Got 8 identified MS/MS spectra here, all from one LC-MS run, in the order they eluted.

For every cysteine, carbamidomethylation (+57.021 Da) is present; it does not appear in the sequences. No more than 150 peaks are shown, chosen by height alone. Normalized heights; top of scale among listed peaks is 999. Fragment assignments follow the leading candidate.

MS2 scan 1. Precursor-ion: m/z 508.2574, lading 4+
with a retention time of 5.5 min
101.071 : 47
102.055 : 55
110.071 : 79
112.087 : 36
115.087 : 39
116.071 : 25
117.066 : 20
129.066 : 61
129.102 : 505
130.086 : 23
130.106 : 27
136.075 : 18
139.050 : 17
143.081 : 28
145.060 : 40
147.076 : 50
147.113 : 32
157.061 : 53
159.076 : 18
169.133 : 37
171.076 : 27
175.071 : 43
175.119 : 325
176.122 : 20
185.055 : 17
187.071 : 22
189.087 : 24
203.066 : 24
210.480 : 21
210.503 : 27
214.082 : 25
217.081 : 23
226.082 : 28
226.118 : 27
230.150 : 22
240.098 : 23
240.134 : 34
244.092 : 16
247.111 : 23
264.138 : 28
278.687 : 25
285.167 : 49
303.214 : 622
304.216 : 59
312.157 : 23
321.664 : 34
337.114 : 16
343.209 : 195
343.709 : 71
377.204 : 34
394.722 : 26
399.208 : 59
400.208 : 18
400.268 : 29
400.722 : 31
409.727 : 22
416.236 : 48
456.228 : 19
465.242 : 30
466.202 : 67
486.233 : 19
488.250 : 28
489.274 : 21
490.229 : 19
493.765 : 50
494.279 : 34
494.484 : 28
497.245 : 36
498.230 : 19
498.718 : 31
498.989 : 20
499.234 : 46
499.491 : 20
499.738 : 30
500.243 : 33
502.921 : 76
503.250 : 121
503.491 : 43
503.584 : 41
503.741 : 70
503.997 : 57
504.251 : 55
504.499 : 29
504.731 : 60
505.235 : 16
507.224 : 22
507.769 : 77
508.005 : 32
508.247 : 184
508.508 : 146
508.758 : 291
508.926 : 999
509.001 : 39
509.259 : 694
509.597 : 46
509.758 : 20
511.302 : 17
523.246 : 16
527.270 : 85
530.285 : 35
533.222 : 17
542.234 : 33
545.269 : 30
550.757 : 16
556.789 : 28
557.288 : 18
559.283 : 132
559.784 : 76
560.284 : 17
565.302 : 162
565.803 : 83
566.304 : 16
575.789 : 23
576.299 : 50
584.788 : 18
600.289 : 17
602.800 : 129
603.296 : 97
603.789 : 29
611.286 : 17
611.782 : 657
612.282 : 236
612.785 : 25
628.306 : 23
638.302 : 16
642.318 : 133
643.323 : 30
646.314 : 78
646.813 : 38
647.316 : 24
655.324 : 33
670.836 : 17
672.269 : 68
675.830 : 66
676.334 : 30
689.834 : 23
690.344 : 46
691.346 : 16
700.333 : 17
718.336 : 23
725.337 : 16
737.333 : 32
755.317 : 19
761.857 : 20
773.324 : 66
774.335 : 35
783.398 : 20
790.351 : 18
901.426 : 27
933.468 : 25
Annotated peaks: 175.119 is y1, 565.302 is y10++, 559.283 is y5-NH3, 565.803 is y10++ isotope, 672.269 is b5, 773.324 is b6, 503.997 is precursor-NH3++++, 102.055 is imm. E, 504.251 is precursor-NH3++++ isotope, 576.299 is y5, 690.344 is y6, 112.087 is imm. R-NH3, 377.204 is y10+++, 400.722 is y7-H2O++, 504.499 is precursor-NH3++++ 2nd isotope, 556.789 is y10-NH3++, 901.426 is b7, 933.468 is y8, 409.727 is y7++, 489.274 is y4, 176.122 is y1 isotope, 755.317 is b6-H2O, 557.288 is y10-NH3++ isotope, 670.836 is b11++, 560.284 is y5-NH3 isotope, 566.304 is y10++ 2nd isotope, 691.346 is y6 isotope
Candidates:
1) RPCEETKPVDKNSGKER (near certain)
Mods: only the fixed ones | Calculated mass: 2029.0011 Da | Share of listed intensity explained: 15% | Cleavages seen: 9 of 16 | Organism: Mus musculus

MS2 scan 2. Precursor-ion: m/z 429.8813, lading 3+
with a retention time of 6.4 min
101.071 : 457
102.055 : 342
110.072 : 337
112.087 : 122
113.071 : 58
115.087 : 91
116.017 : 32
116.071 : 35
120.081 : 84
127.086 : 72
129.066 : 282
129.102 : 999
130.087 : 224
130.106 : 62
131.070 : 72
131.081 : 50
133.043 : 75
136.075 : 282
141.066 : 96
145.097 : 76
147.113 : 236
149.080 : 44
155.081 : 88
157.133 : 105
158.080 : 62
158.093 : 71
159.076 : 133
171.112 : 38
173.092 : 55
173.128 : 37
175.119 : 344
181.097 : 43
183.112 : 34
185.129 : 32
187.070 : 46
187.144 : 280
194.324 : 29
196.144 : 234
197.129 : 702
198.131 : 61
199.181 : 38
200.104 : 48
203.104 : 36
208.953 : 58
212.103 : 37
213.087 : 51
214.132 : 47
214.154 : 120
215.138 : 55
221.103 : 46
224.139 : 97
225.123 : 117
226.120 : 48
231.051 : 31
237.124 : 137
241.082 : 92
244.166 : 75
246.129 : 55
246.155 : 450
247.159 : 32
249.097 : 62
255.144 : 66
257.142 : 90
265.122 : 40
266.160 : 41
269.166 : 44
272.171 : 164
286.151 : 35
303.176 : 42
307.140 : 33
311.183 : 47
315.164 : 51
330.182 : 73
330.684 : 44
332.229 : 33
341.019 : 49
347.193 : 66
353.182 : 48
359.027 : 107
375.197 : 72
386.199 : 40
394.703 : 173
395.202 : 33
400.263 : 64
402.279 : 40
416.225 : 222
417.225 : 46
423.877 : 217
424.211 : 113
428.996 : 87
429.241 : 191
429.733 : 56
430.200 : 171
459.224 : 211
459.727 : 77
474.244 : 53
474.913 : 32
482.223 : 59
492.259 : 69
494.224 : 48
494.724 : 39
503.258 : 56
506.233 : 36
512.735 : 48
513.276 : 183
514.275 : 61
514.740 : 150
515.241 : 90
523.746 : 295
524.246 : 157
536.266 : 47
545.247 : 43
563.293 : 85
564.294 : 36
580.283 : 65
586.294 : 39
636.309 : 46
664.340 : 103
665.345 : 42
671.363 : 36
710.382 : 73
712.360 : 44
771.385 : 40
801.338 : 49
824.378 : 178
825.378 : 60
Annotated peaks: 101.071 is a1, 246.155 is y2, 175.119 is y1, 102.055 is imm. E, 523.746 is y8++, 423.877 is precursor-H2O+++, 459.224 is y7++, 394.703 is y6++, 524.246 is y8++ isotope, 514.740 is y8-H2O++, 112.087 is imm. R-NH3, 214.154 is a2, 225.123 is b2-NH3, 424.211 is precursor-H2O+++ isotope, 224.139 is b2-H2O, 515.241 is y8-H2O++ isotope, 459.727 is y7++ isotope, 330.182 is y5++, 375.197 is y3, 158.093 is y1-NH3, 580.283 is y9++, 482.223 is b4-H2O, 503.258 is y4, 353.182 is b3-H2O, 512.735 is b8-H2O++, 330.684 is y5++ isotope, 395.202 is y6++ isotope, 247.159 is y2 isotope
Candidates:
1) QLEEERQEAR (near certain)
Mods: none | Calculated mass: 1286.6215 Da | Share of listed intensity explained: 31% | Cleavages seen: 9 of 9 | Organism: Mus musculus

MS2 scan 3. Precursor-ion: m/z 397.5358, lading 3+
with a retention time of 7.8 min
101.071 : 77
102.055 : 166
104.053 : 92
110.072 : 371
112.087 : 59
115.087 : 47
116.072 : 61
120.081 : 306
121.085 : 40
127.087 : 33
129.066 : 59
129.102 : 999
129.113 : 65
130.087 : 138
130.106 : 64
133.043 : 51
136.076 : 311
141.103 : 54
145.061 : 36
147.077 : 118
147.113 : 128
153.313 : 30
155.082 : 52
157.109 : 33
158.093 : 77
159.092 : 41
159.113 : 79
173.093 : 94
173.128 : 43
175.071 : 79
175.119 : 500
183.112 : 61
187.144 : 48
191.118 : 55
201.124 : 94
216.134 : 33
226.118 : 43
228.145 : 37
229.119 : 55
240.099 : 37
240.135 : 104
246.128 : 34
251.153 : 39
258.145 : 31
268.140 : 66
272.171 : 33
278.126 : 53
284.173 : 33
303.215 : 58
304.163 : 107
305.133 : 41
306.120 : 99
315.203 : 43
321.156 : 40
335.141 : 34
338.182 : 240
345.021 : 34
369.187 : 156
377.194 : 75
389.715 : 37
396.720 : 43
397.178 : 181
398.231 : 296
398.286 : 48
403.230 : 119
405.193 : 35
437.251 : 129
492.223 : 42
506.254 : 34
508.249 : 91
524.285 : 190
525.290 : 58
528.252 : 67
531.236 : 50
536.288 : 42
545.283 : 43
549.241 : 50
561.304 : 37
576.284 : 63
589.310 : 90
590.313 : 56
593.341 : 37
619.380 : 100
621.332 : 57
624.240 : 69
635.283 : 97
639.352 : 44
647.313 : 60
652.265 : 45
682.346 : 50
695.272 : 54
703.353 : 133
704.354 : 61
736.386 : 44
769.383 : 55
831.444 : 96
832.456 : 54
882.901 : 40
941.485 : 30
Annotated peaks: 175.119 is y1, 110.072 is imm. H, 136.076 is imm. Y, 338.182 is y2, 524.285 is y4, 437.251 is y3, 304.163 is y5-H2O++, 306.120 is b3-NH3, 101.071 is a1, 158.093 is a2, 129.113 is imm. R, 112.087 is imm. R-NH3, 525.290 is y4 isotope, 769.383 is y7, 682.346 is y6, 549.241 is b6-NH3, 492.223 is b5-NH3, 305.133 is b3-H2O, 321.156 is y2-NH3, 157.109 is y1-H2O
Candidates:
1) QGHVSGTSVYR (near certain)
Mods: none | Calculated mass: 1189.5840 Da | Share of listed intensity explained: 29% | Cleavages seen: 6 of 10
Probably co-isolated: VEKKNWVER (3+), giving 229.119 is b2, 403.230 is y3, 589.310 is y4, 703.353 is y5, 831.444 is y6

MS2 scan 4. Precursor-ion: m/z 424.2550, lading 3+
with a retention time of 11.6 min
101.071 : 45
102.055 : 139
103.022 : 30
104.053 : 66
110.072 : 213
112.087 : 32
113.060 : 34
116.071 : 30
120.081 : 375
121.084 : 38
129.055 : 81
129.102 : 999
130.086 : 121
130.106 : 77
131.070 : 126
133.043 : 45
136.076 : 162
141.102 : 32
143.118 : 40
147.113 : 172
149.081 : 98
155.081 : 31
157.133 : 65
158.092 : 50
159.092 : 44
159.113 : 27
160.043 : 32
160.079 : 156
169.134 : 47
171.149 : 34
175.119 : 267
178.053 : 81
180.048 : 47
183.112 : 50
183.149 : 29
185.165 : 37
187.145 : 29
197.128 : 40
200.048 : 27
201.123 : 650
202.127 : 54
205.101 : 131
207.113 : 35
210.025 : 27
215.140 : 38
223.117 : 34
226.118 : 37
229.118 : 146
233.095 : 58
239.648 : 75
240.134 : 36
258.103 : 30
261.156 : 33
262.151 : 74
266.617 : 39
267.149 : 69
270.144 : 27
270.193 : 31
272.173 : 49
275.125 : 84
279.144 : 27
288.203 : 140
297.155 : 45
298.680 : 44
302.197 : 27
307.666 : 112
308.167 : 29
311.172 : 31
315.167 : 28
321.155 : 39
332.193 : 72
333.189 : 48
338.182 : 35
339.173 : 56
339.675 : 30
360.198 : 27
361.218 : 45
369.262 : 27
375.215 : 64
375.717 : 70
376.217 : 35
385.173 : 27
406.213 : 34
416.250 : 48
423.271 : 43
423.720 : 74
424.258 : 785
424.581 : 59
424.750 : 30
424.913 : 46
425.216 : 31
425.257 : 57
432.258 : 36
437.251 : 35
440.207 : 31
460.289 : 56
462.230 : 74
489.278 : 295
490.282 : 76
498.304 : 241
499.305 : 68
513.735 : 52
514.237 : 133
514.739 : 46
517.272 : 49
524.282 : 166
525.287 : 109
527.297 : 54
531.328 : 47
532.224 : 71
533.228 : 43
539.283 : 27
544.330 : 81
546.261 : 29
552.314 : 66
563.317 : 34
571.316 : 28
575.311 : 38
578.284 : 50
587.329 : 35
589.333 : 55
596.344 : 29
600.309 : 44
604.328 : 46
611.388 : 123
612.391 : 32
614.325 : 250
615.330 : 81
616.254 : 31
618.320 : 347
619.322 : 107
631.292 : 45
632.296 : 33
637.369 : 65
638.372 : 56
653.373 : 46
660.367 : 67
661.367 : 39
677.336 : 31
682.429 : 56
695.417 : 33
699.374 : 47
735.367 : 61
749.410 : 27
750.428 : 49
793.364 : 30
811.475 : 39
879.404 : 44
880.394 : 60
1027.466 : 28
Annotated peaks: 129.102 is y1-H2O, 424.258 is precursor+++, 498.304 is b4, 147.113 is y1, 102.055 is imm. E, 611.388 is b5, 130.086 is y1-NH3, 130.106 is y1-H2O isotope, 332.193 is y3, 499.305 is b4 isotope, 660.367 is y6, 682.429 is b6, 460.289 is y4, 589.333 is y5, 661.367 is y6 isotope, 811.475 is b7, 261.156 is y2, 612.391 is b5 isotope, 112.087 is imm. R-NH3, 270.193 is b2, 571.316 is y5-H2O, 315.167 is y3-NH3, 369.262 is b3
Candidates:
1) LRVELAEKANK (very likely)
Mods: none | Calculated mass: 1269.7405 Da | Share of listed intensity explained: 27% | Cleavages seen: 9 of 10 | Organism: Mus musculus

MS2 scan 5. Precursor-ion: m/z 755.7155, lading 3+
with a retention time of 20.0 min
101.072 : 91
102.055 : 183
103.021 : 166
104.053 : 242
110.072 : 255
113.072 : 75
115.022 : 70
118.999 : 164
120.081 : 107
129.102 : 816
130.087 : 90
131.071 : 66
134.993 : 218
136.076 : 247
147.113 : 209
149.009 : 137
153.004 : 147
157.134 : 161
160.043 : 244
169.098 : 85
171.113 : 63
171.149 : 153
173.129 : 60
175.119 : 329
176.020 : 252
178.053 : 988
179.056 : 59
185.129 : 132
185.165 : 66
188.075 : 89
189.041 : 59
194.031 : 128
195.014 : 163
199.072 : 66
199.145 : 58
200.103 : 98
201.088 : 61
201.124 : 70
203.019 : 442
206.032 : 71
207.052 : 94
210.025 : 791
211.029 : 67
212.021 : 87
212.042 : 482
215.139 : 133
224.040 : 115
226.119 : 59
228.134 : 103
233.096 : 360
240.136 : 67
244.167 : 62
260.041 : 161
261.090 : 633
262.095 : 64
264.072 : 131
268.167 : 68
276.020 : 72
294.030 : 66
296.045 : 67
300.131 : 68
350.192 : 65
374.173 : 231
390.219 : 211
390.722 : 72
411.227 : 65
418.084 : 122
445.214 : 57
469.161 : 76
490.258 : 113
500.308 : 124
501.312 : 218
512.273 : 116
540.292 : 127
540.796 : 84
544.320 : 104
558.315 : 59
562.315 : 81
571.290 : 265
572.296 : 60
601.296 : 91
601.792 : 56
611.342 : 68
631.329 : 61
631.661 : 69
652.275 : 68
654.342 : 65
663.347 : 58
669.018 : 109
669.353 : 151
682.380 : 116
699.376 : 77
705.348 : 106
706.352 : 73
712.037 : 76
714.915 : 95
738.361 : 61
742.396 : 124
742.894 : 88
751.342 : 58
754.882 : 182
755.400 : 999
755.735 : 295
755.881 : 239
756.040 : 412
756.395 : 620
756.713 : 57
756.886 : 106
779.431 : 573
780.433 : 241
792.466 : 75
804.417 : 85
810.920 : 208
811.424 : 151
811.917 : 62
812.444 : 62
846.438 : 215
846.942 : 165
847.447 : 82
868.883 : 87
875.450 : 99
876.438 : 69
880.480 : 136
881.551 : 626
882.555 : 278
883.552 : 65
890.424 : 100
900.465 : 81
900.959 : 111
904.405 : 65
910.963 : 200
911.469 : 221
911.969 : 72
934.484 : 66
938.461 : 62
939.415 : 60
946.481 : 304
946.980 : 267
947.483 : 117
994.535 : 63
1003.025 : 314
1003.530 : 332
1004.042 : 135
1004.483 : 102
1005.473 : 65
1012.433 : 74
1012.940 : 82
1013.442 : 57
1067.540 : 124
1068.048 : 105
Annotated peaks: 261.090 is b2, 233.096 is a2, 1003.530 is y17++ isotope, 175.119 is y1, 1003.025 is y17++, 946.481 is y16++, 946.980 is y16++ isotope, 110.072 is imm. H, 104.053 is imm. M, 374.173 is b3, 911.469 is y15++ isotope, 846.438 is y14++, 810.920 is y13++, 910.963 is y15++, 102.055 is imm. E, 846.942 is y14++ isotope, 669.353 is y17+++ isotope, 811.424 is y13++ isotope, 1067.540 is y18++, 742.396 is y12++, 947.483 is y16++ 2nd isotope, 669.018 is y17+++, 1068.048 is y18++ isotope, 101.072 is imm. Q, 742.894 is y12++ isotope, 847.447 is y14++ 2nd isotope, 562.315 is y4, 699.376 is y5, 712.037 is y18+++, 911.969 is y15++ 2nd isotope, 350.192 is y5++, 654.342 is y10-H2O++, 262.095 is b2 isotope, 812.444 is y6, 663.347 is y10++, 445.214 is b4
Candidates:
1) MELAEAHSARDELLHQMKR (near certain)
Mods: none | Calculated mass: 2264.1154 Da | Share of listed intensity explained: 26% | Cleavages seen: 12 of 18 | Organism: Mus musculus

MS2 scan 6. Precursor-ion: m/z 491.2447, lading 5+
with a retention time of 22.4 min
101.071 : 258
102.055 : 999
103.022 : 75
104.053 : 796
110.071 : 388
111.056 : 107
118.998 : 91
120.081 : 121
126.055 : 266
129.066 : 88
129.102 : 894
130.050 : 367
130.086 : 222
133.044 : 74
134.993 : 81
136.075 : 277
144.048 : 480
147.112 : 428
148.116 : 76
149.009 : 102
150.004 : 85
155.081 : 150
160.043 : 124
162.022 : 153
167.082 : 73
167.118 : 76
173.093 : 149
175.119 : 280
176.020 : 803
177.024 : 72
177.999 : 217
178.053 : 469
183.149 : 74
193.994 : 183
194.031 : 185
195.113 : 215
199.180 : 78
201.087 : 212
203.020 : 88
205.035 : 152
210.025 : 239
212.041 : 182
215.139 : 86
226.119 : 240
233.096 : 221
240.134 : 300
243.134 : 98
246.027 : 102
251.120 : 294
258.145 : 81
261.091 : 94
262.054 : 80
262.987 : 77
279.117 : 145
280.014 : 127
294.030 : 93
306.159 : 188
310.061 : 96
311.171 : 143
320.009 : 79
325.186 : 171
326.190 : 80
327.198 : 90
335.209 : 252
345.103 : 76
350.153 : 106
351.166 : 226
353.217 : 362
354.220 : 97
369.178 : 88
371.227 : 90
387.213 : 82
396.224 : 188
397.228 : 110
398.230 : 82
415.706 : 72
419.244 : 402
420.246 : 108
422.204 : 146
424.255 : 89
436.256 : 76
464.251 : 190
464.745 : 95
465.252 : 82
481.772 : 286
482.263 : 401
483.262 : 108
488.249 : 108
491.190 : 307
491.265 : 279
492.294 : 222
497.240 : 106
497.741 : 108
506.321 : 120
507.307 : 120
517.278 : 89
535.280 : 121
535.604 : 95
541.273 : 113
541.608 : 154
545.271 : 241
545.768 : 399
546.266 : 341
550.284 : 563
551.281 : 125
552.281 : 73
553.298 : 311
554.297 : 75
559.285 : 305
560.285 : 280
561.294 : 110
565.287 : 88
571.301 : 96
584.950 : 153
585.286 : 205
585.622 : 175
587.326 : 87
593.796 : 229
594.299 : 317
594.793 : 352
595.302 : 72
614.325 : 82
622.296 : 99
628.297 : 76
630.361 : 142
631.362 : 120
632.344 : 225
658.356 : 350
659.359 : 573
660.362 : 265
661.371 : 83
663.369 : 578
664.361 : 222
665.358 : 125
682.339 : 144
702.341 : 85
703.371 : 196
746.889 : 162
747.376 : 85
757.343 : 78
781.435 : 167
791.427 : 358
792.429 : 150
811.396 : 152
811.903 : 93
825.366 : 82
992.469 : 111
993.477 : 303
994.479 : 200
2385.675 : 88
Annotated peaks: 102.055 is a1, 104.053 is imm. M, 663.369 is y5, 550.284 is y4, 419.244 is y3, 482.263 is b4-H2O, 110.071 is imm. H, 353.217 is b3-H2O, 791.427 is y6, 553.298 is b5-H2O, 240.134 is b2-H2O, 175.119 is y1, 101.071 is imm. Q, 585.286 is y14+++ isotope, 306.159 is y2, 585.622 is y14+++ 2nd isotope, 746.889 is y12++, 541.608 is y13+++ isotope, 584.950 is y14+++, 811.396 is y13++, 792.429 is y6 isotope, 682.339 is b6-H2O, 541.273 is y13+++, 483.262 is b4-H2O isotope, 420.246 is y3 isotope, 354.220 is b3-H2O isotope, 571.301 is b5, 464.745 is y7++, 811.903 is y13++ isotope, 371.227 is b3, 258.145 is b2, 554.297 is b5-H2O isotope
Candidates:
1) EKLEAEMEAARHEHQLMLMR (near certain)
Mods: none | Calculated mass: 2451.1821 Da | Share of listed intensity explained: 29% | Cleavages seen: 13 of 19 | Organism: Mus musculus

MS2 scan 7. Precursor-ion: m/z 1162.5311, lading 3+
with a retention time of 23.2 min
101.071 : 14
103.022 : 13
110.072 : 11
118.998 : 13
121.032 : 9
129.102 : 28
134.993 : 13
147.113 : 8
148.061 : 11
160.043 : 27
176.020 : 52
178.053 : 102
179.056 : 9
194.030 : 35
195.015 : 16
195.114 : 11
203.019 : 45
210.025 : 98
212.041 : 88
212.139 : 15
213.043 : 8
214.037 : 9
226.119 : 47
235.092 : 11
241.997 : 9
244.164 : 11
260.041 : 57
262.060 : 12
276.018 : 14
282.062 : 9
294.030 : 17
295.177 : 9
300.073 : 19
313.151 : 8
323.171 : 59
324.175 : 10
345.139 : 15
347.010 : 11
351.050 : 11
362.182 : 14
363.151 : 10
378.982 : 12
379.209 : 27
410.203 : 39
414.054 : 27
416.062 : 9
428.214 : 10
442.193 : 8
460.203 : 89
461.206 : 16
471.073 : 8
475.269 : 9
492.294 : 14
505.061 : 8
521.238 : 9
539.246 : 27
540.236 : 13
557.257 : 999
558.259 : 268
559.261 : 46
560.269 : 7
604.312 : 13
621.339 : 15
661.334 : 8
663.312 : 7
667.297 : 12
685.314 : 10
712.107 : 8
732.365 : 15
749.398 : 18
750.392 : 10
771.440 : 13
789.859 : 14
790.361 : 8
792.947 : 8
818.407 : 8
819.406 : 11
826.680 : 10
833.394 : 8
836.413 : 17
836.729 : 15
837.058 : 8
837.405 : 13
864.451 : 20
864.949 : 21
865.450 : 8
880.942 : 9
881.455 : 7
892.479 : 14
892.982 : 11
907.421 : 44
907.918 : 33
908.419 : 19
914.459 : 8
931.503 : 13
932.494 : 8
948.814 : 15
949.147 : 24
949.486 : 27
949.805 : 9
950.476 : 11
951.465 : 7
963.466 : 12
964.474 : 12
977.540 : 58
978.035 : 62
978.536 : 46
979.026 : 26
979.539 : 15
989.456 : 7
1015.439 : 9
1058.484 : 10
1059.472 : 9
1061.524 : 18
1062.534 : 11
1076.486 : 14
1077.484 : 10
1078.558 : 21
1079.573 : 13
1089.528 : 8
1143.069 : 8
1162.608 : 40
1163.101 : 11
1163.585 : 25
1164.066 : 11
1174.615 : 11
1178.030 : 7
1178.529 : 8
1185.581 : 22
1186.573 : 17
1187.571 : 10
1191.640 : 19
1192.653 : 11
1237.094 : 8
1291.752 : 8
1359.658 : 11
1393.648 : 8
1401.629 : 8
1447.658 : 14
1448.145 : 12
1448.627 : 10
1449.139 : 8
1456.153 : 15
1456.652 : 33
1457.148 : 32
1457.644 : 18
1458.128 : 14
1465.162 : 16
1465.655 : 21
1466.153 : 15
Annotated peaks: 557.257 is y5, 558.259 is y5 isotope, 460.203 is y4, 323.171 is int. QPP, 226.119 is int. QP, 559.261 is y5 2nd isotope, 410.203 is b8-NH3++, 1456.652 is b27-NH3++, 1457.148 is b27-NH3++ isotope, 379.209 is b3, 539.246 is y5-H2O, 1078.558 is b10, 1465.655 is b27++ isotope, 1191.640 is b11, 1061.524 is b10-NH3, 1457.644 is b27-NH3++ 2nd isotope, 749.398 is b7, 461.206 is y4 isotope, 1465.162 is b27++, 621.339 is b5, 732.365 is b7-NH3, 1456.153 is b27-H2O++, 345.139 is y3-H2O, 1466.153 is b27++ 2nd isotope, 101.071 is a1, 492.294 is b4, 362.182 is b3-NH3, 604.312 is b5-NH3, 931.503 is b9-H2O, 540.236 is y5-NH3, 667.297 is y6-H2O, 1174.615 is b11-NH3, 148.061 is y1, 235.092 is y2, 1192.653 is b11 isotope, 110.072 is imm. H, 195.114 is int. PP, 1062.534 is b10-NH3 isotope, 819.406 is b8-NH3, 685.314 is y6, 324.175 is int. QPP isotope, 363.151 is y3, 1015.439 is y9, 475.269 is b4-NH3, 1178.529 is b22-NH3++ isotope, 932.494 is b9-NH3, 818.407 is b8-H2O, 442.193 is y4-H2O, 661.334 is b6-NH3, 313.151 is int. PQS, 1178.030 is b22-NH3++, 560.269 is y5 3rd isotope
Candidates:
1) QLHIEGASLELSDDDTESKTSDVNDTQPPQSE (very likely)
Mods: none | Calculated mass: 3484.5601 Da | Share of listed intensity explained: 54% | Cleavages seen: 13 of 31 | Organism: Mus musculus

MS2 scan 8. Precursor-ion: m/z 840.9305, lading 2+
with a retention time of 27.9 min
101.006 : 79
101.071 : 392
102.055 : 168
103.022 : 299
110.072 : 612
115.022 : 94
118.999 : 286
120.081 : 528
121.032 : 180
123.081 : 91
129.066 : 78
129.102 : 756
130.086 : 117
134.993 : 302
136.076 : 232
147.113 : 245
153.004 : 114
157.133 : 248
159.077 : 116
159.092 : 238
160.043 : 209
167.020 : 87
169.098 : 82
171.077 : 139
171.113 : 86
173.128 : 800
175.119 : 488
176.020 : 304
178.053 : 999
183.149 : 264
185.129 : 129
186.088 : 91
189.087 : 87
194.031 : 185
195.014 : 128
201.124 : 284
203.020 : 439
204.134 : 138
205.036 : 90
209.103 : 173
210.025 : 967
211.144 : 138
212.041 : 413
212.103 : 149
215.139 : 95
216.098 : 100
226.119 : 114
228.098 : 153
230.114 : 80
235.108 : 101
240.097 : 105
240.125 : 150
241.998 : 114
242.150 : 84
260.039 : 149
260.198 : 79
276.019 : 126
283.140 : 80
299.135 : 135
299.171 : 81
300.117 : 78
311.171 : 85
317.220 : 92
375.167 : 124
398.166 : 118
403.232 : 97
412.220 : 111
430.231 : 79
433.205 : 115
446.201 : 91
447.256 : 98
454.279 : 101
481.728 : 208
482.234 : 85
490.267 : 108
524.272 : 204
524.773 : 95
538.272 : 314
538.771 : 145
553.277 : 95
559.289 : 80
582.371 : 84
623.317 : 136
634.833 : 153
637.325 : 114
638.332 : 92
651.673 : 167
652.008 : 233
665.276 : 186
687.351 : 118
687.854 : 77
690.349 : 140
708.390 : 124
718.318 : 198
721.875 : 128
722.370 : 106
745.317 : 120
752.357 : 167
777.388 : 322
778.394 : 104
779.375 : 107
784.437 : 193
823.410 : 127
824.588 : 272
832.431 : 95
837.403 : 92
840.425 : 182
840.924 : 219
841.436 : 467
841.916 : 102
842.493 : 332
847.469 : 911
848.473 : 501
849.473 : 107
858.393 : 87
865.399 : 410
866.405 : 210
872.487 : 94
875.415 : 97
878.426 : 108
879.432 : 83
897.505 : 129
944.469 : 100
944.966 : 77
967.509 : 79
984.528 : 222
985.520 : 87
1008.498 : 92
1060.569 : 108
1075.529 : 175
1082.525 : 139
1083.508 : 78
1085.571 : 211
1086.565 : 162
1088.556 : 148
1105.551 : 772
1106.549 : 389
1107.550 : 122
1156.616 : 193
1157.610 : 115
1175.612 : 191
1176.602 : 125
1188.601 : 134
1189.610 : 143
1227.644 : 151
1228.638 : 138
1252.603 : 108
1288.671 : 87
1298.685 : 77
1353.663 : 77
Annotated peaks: 129.102 is y1-H2O, 110.072 is imm. H, 120.081 is imm. F, 147.113 is y1, 136.076 is imm. Y, 784.437 is y7, 1175.612 is y10, 228.098 is b3-H2O, 204.134 is y2, 897.505 is y8, 375.167 is b4-H2O, 130.086 is y1-NH3, 159.077 is b2, 1060.569 is y9, 454.279 is y4, 832.431 is precursor-NH3++, 317.220 is y3, 1288.671 is y11, 582.371 is y5
Candidates:
1) GTSFLDYLSDKHLGK (very likely)
Mods: none | Calculated mass: 1679.8519 Da | Share of listed intensity explained: 14% | Cleavages seen: 11 of 14 | Organism: Mus musculus
Probably co-isolated: TVGADHHFPIIQGVSTEQGSAAATHPLFSLDR (4+), giving 175.119 is y1, 201.124 is b2, 403.232 is y3, 490.267 is y4, 847.469 is y7, 865.399 is b8, 984.528 is y8, 1075.529 is b10, 1085.571 is y9, 1156.616 is y10, 1227.644 is y11, 1298.685 is y12

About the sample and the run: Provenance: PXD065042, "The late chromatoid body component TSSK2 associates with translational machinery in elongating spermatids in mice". The origin of the sample is Mus musculus. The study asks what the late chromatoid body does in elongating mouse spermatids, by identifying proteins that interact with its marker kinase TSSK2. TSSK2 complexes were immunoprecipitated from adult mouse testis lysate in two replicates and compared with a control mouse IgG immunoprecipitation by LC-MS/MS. Experimental condition: strain: C57BL/6; material: testis lysate; treatment: anti-TSSK2 immunoprecipitation; extract: co-immunoprecipitation on Protein G beads. Digestion enzyme: trypsin. Recorded with HCD fragmentation (instrument: Q Exactive HF).